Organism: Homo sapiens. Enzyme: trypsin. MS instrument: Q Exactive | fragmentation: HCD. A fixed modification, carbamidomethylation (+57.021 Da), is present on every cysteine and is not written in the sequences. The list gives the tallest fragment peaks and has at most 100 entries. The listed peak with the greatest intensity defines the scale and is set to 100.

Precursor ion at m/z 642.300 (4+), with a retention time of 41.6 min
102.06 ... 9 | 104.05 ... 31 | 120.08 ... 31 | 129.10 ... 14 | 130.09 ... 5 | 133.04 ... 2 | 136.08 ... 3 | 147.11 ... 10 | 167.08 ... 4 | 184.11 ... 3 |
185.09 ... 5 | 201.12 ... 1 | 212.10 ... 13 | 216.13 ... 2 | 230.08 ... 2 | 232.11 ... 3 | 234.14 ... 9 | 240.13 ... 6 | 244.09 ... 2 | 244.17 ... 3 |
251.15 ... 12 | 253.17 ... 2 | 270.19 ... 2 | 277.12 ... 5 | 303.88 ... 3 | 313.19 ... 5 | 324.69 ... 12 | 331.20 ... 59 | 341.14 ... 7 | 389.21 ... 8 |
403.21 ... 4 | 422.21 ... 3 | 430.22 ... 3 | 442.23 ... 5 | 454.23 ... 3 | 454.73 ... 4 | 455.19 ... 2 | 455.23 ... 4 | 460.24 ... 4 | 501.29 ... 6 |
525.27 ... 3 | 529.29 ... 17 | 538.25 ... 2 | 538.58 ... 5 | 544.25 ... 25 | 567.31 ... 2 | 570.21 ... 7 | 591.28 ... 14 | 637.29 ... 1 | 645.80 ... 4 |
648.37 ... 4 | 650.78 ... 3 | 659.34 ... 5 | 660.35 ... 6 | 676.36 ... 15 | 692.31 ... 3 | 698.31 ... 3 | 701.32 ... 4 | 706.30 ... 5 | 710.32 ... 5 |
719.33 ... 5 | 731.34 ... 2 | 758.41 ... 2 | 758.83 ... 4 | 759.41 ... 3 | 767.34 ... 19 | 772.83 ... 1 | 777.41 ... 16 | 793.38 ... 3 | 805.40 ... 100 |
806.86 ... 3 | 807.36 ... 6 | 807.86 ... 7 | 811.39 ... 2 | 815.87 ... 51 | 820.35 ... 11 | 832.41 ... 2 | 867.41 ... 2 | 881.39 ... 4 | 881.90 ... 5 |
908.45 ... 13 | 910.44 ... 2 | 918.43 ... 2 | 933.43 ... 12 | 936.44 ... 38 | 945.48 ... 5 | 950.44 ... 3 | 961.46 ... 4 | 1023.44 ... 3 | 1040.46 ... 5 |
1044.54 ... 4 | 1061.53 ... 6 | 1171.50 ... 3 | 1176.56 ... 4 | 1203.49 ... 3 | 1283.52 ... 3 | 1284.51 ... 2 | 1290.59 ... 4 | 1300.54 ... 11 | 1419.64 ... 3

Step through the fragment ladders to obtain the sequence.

With a charge of 4+, the precursor at m/z 642.300 amounts to 2565.171 Da as a neutral molecule.

The y series is read from the C-terminus and starts from water plus a proton (19.018):
y1 147.11: +128.09 = K
y2 234.14: +87.03 = S
y3 331.20: +97.06 = P
y4 460.24: +129.04 = E
y5 591.28: +131.04 = M
y6 706.30: +115.02 = D
y7 820.35: +114.05 = N
y8 933.43: +113.08 = L/I
y9 1061.53: +128.10 = K
y10 1176.56: +115.03 = D
y11 1290.59: +114.03 = N
y12 1419.64: +129.05 = E
MH+ minus the last y ion: 1146.54 = residues not identified by this step

The b ladder begins at 1.007 (a proton) and is read from the N-terminus:
b2 270.19: +269.18 = perhaps L/I + R (order unknown)
b3 430.22: +160.03 = C(+57.02)
b4 529.29: +99.07 = V
b5 676.36: +147.07 = F
b6 805.40: +129.04 = E
b7 936.44: +131.04 = M

The complement of y 1419.64 lies 211.11 from b 936.44: perhaps N + P (order unknown)

Sequence with mass gaps: [gap 269.18]CVFEM[gap 211.11]ENDKLNDMEPSK. Read L as L or I.

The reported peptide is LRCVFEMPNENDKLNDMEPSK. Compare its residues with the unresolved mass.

LR accounts for the 269.18 gap (calc. 269.185).
PN accounts for the 211.11 gap (calc. 211.096).
Peptide mass: 2565.166 Da (calculated).

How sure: 99%
Annotation: [(102.06, "imm(E)"), (104.05, "imm(M)"), (120.08, "imm(F)"), (129.10, "y1-H2O+"), (130.09, "y1-NH3+"), (133.04, "imm(C(cam))"), (147.11, "y1+"), (167.08, "int. PS-H2O"), (184.11, "int. PN-CO"), (185.09, "int. PS"), (212.10, "int. PN"), (216.13, "y2-H2O+"), (230.08, "int. ND"), (234.14, "y2+"), (244.09, "int. NE"), (253.17, "b2-NH3+"), (270.19, "b2+"), (277.12, "int. FE"), (313.19, "y3-H2O+"), (331.20, "y3+"), (341.14, "int. PNE"), (403.21, "b6++"), (430.22, "b3+"), (442.23, "y4-H2O+"), (455.19, "int. PNEN"), (460.24, "y4+"), (501.29, "a4+"), (529.29, "b4+"), (544.25, "y14+++"), (570.21, "int. PNEND"), (591.28, "y5+"), (637.29, "y11-NH3++"), (645.80, "y11++"), (648.37, "a5+"), (676.36, "b5+"), (698.31, "int. PNENDK"), (701.32, "y12-H2O++"), (706.30, "y6+"), (710.32, "y12++"), (758.83, "y13-NH3++"), (767.34, "y13++"), (777.41, "a6+"), (805.40, "b6+"), (806.86, "y14-H2O++"), (807.36, "b20+++"), (815.87, "y14++"), (820.35, "y7+"), (881.39, "y15++"), (881.90, "y15++ M+1"), (908.45, "a7+"), (918.43, "b7-H2O+"), (933.43, "y8+"), (936.44, "b7+"), (1061.53, "y9+"), (1176.56, "y10+"), (1290.59, "y11+"), (1419.64, "y12+")]